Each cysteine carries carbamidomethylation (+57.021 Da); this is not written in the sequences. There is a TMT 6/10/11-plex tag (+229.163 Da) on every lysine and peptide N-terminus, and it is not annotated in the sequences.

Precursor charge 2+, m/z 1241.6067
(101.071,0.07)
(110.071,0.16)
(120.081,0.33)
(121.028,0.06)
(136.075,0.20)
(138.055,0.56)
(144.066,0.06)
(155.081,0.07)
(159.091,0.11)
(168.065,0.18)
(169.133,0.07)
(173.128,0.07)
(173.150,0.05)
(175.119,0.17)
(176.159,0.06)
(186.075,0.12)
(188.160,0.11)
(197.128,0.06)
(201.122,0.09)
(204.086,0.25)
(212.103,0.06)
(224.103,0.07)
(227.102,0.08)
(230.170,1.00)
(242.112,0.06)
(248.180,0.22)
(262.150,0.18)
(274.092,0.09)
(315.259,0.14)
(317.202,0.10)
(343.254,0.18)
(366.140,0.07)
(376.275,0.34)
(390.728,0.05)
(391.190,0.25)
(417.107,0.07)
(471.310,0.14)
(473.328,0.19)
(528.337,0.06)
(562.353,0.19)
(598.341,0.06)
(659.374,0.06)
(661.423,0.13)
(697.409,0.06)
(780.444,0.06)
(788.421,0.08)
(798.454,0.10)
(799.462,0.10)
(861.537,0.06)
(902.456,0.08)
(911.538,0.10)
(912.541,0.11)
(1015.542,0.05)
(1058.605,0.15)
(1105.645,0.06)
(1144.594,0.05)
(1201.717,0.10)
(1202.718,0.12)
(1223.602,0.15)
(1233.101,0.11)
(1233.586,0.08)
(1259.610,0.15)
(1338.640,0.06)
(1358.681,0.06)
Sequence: LQGMENLEDVFVQMLDESR, 0.99
Modifications: only the fixed ones | Monoisotopic mass: 2481.2083 Da | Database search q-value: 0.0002 | From protein: Complement factor B (CFB, P81187) | Protein's organism: Bos taurus | Precursor neutral mass: 2481.199 Da
Matched peaks:
ion	m/z
Q immonium	101.071
F immonium	120.081
y1	175.119
cleaved tag	230.170
y2	262.150
a1	315.259
b1	343.254
y3	391.190
b2	471.310
b3	528.337
b4	659.374
b5	788.421
b6	902.456
b7	1015.542
b8	1144.594
y10	1223.602
p-NH3^2	1233.101
b9	1259.610
y11	1338.640
b10	1358.681

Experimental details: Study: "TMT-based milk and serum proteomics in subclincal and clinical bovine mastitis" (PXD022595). The sample originates from Bos taurus. Cleavage enzyme: trypsin. Which instrument? Q Exactive.